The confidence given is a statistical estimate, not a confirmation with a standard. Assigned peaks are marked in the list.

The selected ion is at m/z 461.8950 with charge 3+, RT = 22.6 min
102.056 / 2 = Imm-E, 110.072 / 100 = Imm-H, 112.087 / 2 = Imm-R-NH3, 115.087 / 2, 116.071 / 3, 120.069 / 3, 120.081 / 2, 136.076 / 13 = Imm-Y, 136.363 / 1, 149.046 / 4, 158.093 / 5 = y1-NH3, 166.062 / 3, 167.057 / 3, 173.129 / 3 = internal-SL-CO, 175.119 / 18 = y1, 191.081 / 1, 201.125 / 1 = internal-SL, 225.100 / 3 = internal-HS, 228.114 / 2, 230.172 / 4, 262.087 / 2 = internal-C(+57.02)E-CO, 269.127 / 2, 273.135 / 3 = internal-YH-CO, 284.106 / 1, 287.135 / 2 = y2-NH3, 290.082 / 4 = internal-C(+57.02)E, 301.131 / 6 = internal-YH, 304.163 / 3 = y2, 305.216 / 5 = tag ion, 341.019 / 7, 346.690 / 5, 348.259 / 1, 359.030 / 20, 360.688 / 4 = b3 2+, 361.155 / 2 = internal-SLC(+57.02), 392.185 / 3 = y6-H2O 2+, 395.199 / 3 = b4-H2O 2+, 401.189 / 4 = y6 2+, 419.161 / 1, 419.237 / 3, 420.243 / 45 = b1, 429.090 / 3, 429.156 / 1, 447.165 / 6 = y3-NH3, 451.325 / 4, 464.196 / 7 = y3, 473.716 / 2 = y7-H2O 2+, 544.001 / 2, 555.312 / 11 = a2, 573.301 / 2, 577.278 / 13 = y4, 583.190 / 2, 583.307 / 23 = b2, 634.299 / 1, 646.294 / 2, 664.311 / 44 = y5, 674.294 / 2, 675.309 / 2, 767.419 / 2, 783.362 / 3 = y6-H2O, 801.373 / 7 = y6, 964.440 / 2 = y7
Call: (+304.21)-DYHSLC(+57.02)ER
ID confidence: 99%
Monoisotopic mass: 1382.6573 Da
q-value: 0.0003
Taxon: Mus musculus

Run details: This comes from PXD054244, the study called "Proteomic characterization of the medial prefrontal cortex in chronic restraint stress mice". Derived from Mus musculus. The sample: material: medial prefrontal cortex. Peptides were generated by digestion with trypsin. Acquisition was done on Orbitrap Fusion Lumos.